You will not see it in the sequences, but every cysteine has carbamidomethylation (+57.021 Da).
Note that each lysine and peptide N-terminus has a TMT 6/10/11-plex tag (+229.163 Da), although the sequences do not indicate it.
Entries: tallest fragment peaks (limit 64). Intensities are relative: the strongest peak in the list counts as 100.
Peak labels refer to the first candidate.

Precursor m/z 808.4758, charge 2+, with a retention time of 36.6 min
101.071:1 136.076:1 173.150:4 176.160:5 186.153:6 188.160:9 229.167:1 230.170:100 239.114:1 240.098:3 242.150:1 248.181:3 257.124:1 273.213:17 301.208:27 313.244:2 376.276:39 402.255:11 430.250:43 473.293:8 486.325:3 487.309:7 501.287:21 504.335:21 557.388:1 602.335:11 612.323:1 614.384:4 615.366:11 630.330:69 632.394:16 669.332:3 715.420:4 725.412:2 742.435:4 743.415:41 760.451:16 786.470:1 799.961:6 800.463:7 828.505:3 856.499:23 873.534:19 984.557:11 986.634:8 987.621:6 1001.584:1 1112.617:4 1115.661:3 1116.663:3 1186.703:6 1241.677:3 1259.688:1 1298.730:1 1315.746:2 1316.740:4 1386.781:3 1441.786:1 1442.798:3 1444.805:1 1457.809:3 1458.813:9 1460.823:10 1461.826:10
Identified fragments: 376.276 -> y1, 504.335 -> y2, 632.394 -> y3, 760.451 -> y4, 873.534 -> y5, 1115.661 -> y7, 1186.703 -> y8, 1315.746 -> y9, 301.208 -> b1, 430.250 -> b2, 501.287 -> b3, 630.330 -> b4, 743.415 -> b5, 856.499 -> b6, 984.557 -> b7, 1112.617 -> b8, 486.325 -> y2-H2O, 487.309 -> y2-NH3, 614.384 -> y3-H2O, 615.366 -> y3-NH3, 612.323 -> b4-H2O, 273.213 -> a1, 402.255 -> a2, 473.293 -> a3, 602.335 -> a4, 715.420 -> a5, 828.505 -> a6, 799.961 -> parent-NH3 2+, 242.150 -> internal-LQ, 257.124 -> internal-QQ, 101.071 -> imm(Q), 230.170 -> intact tag, 800.463 -> parent-NH3 2+ isotope, 1116.663 -> y7 isotope, 1316.740 -> y9 isotope
Rank 1: AEAELLQQQK 99%
Mods: only the fixed ones
Monoisotopic mass: 1614.9347 Da
Mass error: +1.5 ppm
Intensity explained: 84%
Backbone bonds with an ion: 9 of 9
Species: Mus musculus
Precursor neutral mass: 1614.937 Da
Residues the ladder does not order: none

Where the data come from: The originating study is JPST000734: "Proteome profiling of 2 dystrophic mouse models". The sample analysed here came from Mus musculus. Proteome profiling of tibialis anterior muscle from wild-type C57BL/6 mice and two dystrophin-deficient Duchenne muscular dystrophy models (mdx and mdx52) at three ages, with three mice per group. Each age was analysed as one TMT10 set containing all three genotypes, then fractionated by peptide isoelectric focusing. Sample conditions: strain: C57BL/6 background; material: tibialis anterior muscle; health: mixed: healthy and Duchenne muscular dystrophy models; time: 80 weeks of age; multiplexed genotypes: wild type, mdx, mdx52 (3 mice each); fraction: IEF fraction 48. Proteins were digested with trypsin. Mass spectrometer Q Exactive, fragmentation HCD.